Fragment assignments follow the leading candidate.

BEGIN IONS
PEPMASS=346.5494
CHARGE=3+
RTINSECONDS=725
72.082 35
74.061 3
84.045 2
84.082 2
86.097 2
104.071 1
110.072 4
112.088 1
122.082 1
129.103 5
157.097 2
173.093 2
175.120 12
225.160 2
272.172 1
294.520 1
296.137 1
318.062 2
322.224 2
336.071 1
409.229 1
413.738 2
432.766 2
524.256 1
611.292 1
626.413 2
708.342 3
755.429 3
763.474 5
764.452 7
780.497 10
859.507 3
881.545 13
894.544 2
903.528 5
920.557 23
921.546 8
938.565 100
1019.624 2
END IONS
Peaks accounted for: y1 +R at 175.120, y5^2 at 322.224, y6 +H at 780.497, y7 +T at 881.545, y7^3 at 294.520, y8 +G at 938.565, b2 +VG at 157.097, y5-NH3 at 626.413, y6-NH3 at 763.474, y7-NH3^2 at 432.766, y8-H2O at 920.557, y8-NH3 at 921.546, a2 at 129.103, int GTH at 296.137, imm. V at 72.082, imm. T at 74.061, imm. K-NH3 at 84.082, imm. L/I at 86.097, imm. H at 110.072, imm. R-NH3 at 112.088
Interpretation: VGTHIRAKR - 0.99
PTMs: none | Theoretical neutral mass: 1036.6254 Da | Precursor error: +0.9 ppm | Bonds covered: 5 of 8 | Protein: Large ribosomal subunit protein eL36 (RPL36, Q9Y3U8) | Protein's organism: Homo sapiens

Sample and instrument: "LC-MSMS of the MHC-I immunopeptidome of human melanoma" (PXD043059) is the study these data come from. Sample source (organism): Homo sapiens. The sample: extract: MHC class I immunoprecipitated peptides. A protease was not used on the sample before the peptides were measured. Data acquired on orbitrap.